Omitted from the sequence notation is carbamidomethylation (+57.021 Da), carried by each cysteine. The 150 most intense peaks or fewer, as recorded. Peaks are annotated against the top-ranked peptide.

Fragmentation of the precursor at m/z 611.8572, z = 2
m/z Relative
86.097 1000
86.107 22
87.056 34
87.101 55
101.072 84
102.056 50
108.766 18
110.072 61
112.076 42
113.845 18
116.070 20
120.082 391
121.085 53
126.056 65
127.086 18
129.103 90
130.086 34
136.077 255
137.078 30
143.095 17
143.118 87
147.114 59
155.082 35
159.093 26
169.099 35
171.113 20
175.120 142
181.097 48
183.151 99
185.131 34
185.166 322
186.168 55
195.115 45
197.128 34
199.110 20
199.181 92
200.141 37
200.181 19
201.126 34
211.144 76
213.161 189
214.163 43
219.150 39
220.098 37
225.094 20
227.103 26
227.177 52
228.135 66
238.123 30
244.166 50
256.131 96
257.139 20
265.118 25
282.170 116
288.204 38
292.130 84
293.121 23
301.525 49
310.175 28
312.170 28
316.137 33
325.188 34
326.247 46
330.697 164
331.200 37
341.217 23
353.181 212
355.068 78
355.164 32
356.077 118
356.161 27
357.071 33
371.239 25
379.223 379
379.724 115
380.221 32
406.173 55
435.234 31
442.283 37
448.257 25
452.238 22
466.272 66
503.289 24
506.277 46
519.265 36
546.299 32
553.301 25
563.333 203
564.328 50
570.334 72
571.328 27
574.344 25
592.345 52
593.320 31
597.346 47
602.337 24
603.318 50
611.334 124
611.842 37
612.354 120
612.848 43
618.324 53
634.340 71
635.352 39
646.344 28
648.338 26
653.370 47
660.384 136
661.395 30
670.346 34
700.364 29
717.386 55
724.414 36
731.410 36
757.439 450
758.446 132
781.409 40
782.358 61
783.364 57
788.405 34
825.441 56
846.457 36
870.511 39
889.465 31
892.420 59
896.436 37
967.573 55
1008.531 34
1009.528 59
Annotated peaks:
* 86.097 = imm. L/I
* 87.056 = imm. N
* 87.101 = imm. L/I isotope
* 175.120 = y1
* 183.151 = int. LP-28
* 195.115 = int. PP
* 211.144 = int. LP
* 228.135 = a2
* 238.123 = b2-18
* 256.131 = b2
* 282.170 = y5^2+
* 325.188 = a3
* 330.697 = y6^2+
* 331.200 = y6^2+ isotope
* 353.181 = b3
* 379.223 = y7^2+
* 379.724 = y7^2+ isotope
* 448.257 = b4-18
* 466.272 = b4
* 546.299 = b5-17
* 563.333 = y5
* 660.384 = b6
* 757.439 = b7
* 758.446 = b7 isotope
* 870.511 = y8
* 967.573 = y9
Peptide: (+27.99)-NLPLPPPPPPR (0.85); alternatively anything else (0.15)
Modifications: formylation on the N-terminus | Monoisotopic mass: 1221.6870 Da | Protein match: Heterogeneous nuclear ribonucleoprotein K (HNRNPK, P61978) | Position in protein: 306-316 | Species: Homo sapiens | Measured neutral mass: 1221.700 Da

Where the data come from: Sample origin: Homo sapiens. Conditions of this sample: material: kidney biopsy, formalin-fixed paraffin-embedded; clinical group: focal segmental glomerulosclerosis (children). Peptides were produced with trypsin as the protease. The measurements used Q Exactive HF as the mass spectrometer and HCD for fragmentation.